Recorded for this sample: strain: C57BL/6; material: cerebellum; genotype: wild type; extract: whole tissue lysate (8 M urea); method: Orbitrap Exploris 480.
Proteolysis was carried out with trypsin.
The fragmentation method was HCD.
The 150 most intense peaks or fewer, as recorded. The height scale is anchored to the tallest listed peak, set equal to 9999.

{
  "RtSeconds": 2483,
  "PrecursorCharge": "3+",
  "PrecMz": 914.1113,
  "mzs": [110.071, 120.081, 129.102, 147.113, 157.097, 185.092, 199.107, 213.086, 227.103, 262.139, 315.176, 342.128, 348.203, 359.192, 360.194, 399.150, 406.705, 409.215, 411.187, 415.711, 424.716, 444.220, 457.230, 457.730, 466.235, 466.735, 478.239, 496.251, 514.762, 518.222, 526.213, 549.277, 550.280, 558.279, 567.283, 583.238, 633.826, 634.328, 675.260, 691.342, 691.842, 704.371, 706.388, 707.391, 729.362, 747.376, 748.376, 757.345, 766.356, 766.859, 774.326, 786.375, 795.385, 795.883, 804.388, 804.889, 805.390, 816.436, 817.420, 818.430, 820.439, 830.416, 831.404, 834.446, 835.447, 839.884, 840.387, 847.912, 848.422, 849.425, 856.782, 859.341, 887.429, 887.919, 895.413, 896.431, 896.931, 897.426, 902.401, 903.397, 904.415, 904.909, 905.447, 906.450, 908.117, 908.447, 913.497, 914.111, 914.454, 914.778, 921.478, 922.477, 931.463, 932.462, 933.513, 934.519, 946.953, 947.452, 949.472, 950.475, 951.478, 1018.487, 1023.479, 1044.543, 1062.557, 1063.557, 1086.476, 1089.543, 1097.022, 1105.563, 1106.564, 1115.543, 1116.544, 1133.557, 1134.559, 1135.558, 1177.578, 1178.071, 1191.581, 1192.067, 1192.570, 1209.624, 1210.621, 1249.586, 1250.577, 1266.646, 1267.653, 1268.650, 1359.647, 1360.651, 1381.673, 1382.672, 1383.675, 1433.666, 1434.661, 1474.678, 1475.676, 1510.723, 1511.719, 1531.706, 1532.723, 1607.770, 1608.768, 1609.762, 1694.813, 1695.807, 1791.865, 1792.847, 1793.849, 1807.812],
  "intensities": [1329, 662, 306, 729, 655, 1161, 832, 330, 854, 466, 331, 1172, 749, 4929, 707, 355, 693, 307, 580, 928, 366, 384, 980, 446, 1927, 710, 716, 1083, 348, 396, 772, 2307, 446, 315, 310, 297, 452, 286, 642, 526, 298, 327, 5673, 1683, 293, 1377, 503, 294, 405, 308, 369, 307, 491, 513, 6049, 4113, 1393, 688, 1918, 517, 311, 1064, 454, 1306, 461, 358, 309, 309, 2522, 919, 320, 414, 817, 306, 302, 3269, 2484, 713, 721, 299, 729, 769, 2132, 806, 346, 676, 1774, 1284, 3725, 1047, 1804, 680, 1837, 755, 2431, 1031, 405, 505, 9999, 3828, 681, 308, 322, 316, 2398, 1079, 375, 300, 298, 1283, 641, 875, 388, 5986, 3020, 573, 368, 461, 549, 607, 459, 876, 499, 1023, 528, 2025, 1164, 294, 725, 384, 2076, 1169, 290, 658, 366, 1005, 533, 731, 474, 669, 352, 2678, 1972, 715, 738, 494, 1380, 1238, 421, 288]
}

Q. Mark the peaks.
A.
m/z 147.113: y1 +K
m/z 262.139: y2 +D
m/z 359.192: y3 +P
m/z 496.251: y4 +H
m/z 706.388: y6 +PL
m/z 834.446: y7 +Q
m/z 933.513: y8 +V
m/z 1062.557: y9 +E
m/z 1209.624: y10 +F
m/z 1266.646: y11 +G
m/z 633.826: y11^2+
m/z 1381.673: y12 +D
m/z 691.342: y12^2+
m/z 1510.723: y13 +E
m/z 1607.770: y14 +P
m/z 804.388: y14^2+
m/z 1694.813: y15 +S
m/z 1791.865: y16 +P
m/z 896.431: y16^2+
m/z 946.953: y17^2+ +T
m/z 315.176: b3 +TGR
m/z 478.239: b4 +Y
m/z 549.277: b5 +A
m/z 747.376: b7 +PT
m/z 848.422: b8 +T
m/z 424.716: b8^2+
m/z 949.472: b9 +T
m/z 1133.557: b11 +PS
m/z 567.283: b11^2+
m/z 1359.647: b13 +PE
m/z 1474.678: b14 +D
m/z 1531.706: b15 +G
m/z 766.356: b15^2+
m/z 839.884: b16^2+ +F
m/z 1807.812: b17 +E
m/z 904.415: b17^2+
m/z 1191.581: b22^2+
m/z 129.102: y1-18
m/z 816.436: y7-18
m/z 817.420: y7-17
m/z 409.215: y7-17^2+
m/z 1044.543: y9-18
m/z 795.385: y14-18^2+
m/z 887.429: y16-18^2+
m/z 887.919: y16-17^2+
m/z 729.362: b7-18
m/z 830.416: b8-18
m/z 831.404: b8-17
m/z 415.711: b8-18^2+
m/z 931.463: b9-18
m/z 466.235: b9-18^2+
m/z 514.762: b10-18^2+
m/z 1115.543: b11-18
m/z 558.279: b11-18^2+
m/z 757.345: b15-18^2+
m/z 921.478: a9
m/z 1105.563: a11
m/z 914.111: precursor^3+
m/z 157.097: int(PS-28)
m/z 185.092: int(PS)
m/z 199.107: int(PT)
m/z 213.086: int(PD)
m/z 227.103: int(PE)
m/z 342.128: int(PED)
m/z 348.203: int(PLH)
m/z 399.150: int(PEDG)
m/z 411.187: int(PSPE)
m/z 526.213: int(PSPED)
m/z 583.238: int(PSPEDG)
m/z 675.260: int(PEDGFE)
m/z 110.071: immonium H
m/z 120.081: immonium F
m/z 360.194: y3 13C
m/z 466.735: b9-18^2+ 13C
m/z 550.280: b5 13C
m/z 634.328: y11^2+ 13C
m/z 691.842: y12^2+ 13C
m/z 707.391: y6 13C
m/z 748.376: b7 13C
m/z 766.859: b15^2+ 13C
m/z 795.883: y14-18^2+ 13C
m/z 804.889: y14^2+ 13C
m/z 805.390: y14^2+ 13C2
m/z 818.430: y7-17 13C
m/z 835.447: y7 13C
m/z 840.387: b16^2+ 13C
m/z 849.425: b8 13C
m/z 896.931: y16^2+ 13C
m/z 897.426: y16^2+ 13C2
m/z 904.909: b17^2+ 13C
m/z 922.477: a9 13C
m/z 932.462: b9-18 13C
m/z 934.519: y8 13C
m/z 947.452: y17^2+ 13C
m/z 950.475: b9 13C
m/z 951.478: b9 13C2
m/z 1063.557: y9 13C
m/z 1106.564: a11 13C
m/z 1116.544: b11-18 13C
m/z 1134.559: b11 13C
m/z 1135.558: b11 13C2
m/z 1210.621: y10 13C
m/z 1267.653: y11 13C
m/z 1268.650: y11 13C2
m/z 1360.651: b13 13C
m/z 1382.672: y12 13C
m/z 1383.675: y12 13C2
m/z 1475.676: b14 13C
m/z 1511.719: y13 13C
m/z 1608.768: y14 13C
m/z 1609.762: y14 13C2
m/z 1695.807: y15 13C

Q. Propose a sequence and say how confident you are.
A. TGRYAPTTTPSPEDGFEVQPLHPDK, 99%

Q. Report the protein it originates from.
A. Sodium- and chloride-dependent glycine transporter 1 (Slc6a9, P28571, Mus musculus), residues 649 to 673.